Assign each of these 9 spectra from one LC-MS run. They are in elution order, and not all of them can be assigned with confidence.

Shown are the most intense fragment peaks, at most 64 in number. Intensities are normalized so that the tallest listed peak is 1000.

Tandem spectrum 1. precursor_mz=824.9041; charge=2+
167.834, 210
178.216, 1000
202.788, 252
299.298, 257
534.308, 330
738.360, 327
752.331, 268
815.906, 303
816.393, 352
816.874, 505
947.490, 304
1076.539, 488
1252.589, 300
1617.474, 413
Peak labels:
534.308,y4
815.906,p-H2O^2+
816.393,p-NH3^2+
947.490,y8
1076.539,y9
Putative IDs:
#1 TNNDKEVNAEHHIK (low)
Neutral mass: 1647.794 Da

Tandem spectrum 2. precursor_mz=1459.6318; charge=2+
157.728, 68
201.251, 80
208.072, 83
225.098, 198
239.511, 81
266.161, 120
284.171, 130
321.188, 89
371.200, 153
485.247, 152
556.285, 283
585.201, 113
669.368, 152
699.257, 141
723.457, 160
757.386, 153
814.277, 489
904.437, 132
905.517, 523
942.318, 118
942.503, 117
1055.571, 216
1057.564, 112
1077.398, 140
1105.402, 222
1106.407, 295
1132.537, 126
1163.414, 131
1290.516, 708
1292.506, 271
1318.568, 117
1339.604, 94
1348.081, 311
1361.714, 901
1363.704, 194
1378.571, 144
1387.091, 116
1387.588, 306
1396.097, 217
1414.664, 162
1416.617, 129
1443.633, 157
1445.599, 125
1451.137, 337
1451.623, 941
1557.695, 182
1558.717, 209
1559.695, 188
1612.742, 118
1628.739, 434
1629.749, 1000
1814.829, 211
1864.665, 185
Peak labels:
225.098,b2
266.161,y2-H2O
284.171,y2
371.200,y3
485.247,y4
556.285,y5
585.201,b5
669.368,y6
699.257,b6
814.277,b7
1055.571,y9
1077.398,a9
1105.402,b9
1106.407,b9 M+1
1290.516,b11
1387.588,b12
1451.137,p-NH3^2+
1628.739,y15
Putative IDs:
#1 SHAC(cam)ENDQYGKPGGC(cam)SDIC(cam)LLANSHK (high)
Share of listed intensity explained: 37%; From protein: Prolow-density lipoprotein receptor-related protein 1 (LRP1, Q07954); Species: Homo sapiens; Neutral mass: 2917.249 Da; Order taken from the database: S1-H2, A3-E5, Q8-Y9, G10-K11, G13-D17, I18-L20, H25-K26

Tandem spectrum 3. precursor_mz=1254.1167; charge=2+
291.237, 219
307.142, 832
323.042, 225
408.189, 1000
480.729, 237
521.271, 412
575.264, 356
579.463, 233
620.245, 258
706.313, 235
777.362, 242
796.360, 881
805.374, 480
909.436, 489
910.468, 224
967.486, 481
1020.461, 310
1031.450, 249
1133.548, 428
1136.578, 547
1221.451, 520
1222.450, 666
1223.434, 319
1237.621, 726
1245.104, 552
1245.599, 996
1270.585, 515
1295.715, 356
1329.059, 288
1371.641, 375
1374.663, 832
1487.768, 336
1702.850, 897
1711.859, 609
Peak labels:
307.142,y2
408.189,y3
521.271,y4
575.264,b5
706.313,b6
796.360,y7
805.374,b7
909.436,y8
1020.461,b9
1133.548,b10
1136.578,y10
1237.621,y11
1245.104,p-H2O^2+
1245.599,p-NH3^2+
1270.585,b11
1371.641,b12
1374.663,y12
1487.768,y13
1702.850,y15
1711.859,b15
Putative IDs:
#1 TKTEDMVSQLHTNLLGSMLTC(cam)K (high)
Share of listed intensity explained: 72%; From protein: 3-oxoacyl-[acyl-carrier-protein] reductase (CBR4, Q8N4T8); Species: Homo sapiens; Neutral mass: 2506.219 Da; Order taken from the database: T1-D5, S8-Q9, N13-L14, G16-M18, C21-K22

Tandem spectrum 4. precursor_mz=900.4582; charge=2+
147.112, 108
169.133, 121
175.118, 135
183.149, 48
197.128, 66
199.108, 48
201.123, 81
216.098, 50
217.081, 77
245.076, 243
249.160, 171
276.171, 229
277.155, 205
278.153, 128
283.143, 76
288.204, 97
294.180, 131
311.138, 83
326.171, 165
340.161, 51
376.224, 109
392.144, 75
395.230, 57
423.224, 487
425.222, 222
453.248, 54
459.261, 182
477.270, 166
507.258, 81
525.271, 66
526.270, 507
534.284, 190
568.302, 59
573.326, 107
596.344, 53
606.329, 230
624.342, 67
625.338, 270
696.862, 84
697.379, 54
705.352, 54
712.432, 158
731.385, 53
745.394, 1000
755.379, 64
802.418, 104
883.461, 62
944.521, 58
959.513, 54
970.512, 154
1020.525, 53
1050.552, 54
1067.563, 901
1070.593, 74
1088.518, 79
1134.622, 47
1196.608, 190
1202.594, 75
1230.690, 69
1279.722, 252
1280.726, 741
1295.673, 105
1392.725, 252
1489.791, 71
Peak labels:
175.118,y1
283.143,a2
288.204,y2
294.180,internal PPV
311.138,b2
326.171,internal PVE
423.224,internal PPVE
525.271,y10-H2O^2+
534.284,y10^2+
696.862,y13^2+
731.385,y6
745.394,y14^2+
802.418,y7
970.512,y9
1050.552,y10-NH3
1067.563,y10
1196.608,y11
1295.673,y12
1392.725,y13
1489.791,y14
Putative IDs:
#1 FYPPVEPPAAAWGEIR (high)
Share of listed intensity explained: 43%; From protein: Polypeptide N-acetylgalactosaminyltransferase 10 (GALNT10, Q86SR1); Species: Homo sapiens; Neutral mass: 1798.902 Da; Order taken from the database: F1-Y2, P8-A9, A11-E14

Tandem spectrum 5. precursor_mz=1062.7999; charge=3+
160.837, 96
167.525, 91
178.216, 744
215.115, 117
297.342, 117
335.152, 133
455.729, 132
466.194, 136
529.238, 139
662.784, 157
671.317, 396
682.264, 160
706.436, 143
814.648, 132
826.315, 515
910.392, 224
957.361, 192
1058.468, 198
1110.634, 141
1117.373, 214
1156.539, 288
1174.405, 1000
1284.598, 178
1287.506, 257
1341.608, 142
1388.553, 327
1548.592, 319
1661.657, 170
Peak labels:
335.152,y2
466.194,y3
529.238,b9^2+
671.317,b12^2+
682.264,y5
826.315,y7
910.392,b8
957.361,y8
1117.373,y9
1156.539,b10
1174.405,y10
1284.598,b11
1287.506,y11
1341.608,b12
1388.553,y12
1548.592,y13
1661.657,y14
Putative IDs:
#1 NDLNHSTQFVQGLALC(cam)TLGC(cam)MGSSEMC(cam)R (high)
Share of listed intensity explained: 70%; From protein: AP-1 complex subunit gamma-1 (AP1G1, O43747); Species: Homo sapiens; Neutral mass: 3185.378 Da; Order taken from the database: N1-Q8, L13-A14, G22-S23, S24-E25, C27-R28

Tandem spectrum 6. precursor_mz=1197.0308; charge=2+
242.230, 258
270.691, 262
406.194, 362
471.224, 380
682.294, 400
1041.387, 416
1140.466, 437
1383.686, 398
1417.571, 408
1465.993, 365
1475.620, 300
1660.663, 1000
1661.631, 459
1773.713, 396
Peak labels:
406.194,b3
682.294,y5
1041.387,y8
1140.466,y9
1417.571,y11
1660.663,y13
1773.713,y14
Putative IDs:
#1 ELYTLLNENYVEDDDNMFR (fairly high)
Share of listed intensity explained: 59%; Neutral mass: 2392.047 Da; Order taken from the database: E1-Y3, T4-L5, N7-E8, N9-Y10, E12-D14, D15-R19

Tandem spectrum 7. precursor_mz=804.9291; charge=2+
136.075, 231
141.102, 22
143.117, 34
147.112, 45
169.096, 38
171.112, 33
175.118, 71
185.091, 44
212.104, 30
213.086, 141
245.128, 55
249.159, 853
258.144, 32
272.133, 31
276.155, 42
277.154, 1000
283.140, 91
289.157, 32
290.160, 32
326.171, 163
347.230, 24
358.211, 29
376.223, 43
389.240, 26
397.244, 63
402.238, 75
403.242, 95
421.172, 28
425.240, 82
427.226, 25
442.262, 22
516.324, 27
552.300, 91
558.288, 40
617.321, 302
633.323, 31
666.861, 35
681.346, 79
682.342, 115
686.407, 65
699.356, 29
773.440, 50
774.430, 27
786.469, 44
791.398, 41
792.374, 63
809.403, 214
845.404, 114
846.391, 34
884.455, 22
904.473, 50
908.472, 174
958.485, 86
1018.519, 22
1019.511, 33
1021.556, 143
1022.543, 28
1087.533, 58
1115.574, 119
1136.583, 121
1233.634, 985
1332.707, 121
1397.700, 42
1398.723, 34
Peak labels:
136.075,imm(Y)
147.112,y1
185.091,internal PD-CO
213.086,internal PD
249.159,a2
258.144,y2-H2O
276.155,y2
277.154,b2
326.171,internal PDL
358.211,b3-H2O
376.223,b3
389.240,y3
421.172,internal QEY
425.240,internal LVPD
552.300,y4
617.321,y10^2+
666.861,y11^2+
681.346,y5
682.342,internal PDLVQE
791.398,y6-H2O
792.374,y6-NH3
809.403,y6
908.472,y7
1021.556,y8
1136.583,y9
1233.634,y10
1332.707,y11
Putative IDs:
#1 YLVPDLVQEYIEK (high)
Share of listed intensity explained: 75%; From protein: Nicotinamide/nicotinic acid mononucleotide adenylyltransferase 1 (NMNAT1, Q9HAN9); Species: Homo sapiens; Neutral mass: 1607.844 Da; Order taken from the database: Y1-L2
Probable second peptide in the scan: AVASLNTPFIPANPNMSPLESIK, 3+, precursor 804.42. Ions: b2 171.112, y3 347.230, b5 442.262, y6 686.407, y7 773.440, y9 1018.519, y10 1115.574, y13 1397.700

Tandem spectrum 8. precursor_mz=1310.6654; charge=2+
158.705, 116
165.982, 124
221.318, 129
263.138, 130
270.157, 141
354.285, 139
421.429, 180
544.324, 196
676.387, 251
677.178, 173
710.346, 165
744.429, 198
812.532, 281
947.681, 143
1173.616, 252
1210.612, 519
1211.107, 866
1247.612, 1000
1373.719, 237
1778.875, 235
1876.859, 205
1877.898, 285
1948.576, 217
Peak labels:
544.324,internal PPVHI
676.387,y6
744.429,b7
1210.612,y22^2+
1211.107,y22^2+ M+1
1247.612,y11
1373.719,b13
Putative IDs:
#1 SLPPVHIVAC(cam)ALDPMLDDSVMLAR (low)
Neutral mass: 2619.316 Da

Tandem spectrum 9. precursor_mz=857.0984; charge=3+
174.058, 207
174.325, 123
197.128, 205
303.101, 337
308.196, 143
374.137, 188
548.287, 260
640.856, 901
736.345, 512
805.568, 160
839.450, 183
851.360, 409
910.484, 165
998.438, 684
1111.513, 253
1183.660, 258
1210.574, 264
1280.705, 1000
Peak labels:
174.058,b1
303.101,b2
308.196,internal LPP
374.137,b3
640.856,y11^2+
1183.660,y10
1280.705,y11
Putative IDs:
#1 (ac)-MEAGPSGAAAGAYLPPLQQVFQAPR (low)
Neutral mass: 2568.273 Da

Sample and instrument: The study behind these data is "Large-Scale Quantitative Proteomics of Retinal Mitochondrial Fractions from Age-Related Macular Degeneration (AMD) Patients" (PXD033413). Sample: Homo sapiens. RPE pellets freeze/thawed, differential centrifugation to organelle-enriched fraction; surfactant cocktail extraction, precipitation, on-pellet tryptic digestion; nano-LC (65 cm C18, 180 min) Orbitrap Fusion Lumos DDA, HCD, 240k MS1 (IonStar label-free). The sample: material: retinal pigment epithelium, organelle-enriched fraction; clinical group: no AMD (Minnesota Grading System stage 1). Protease for the digest: trypsin. The mass spectrometer was Orbitrap Fusion Lumos.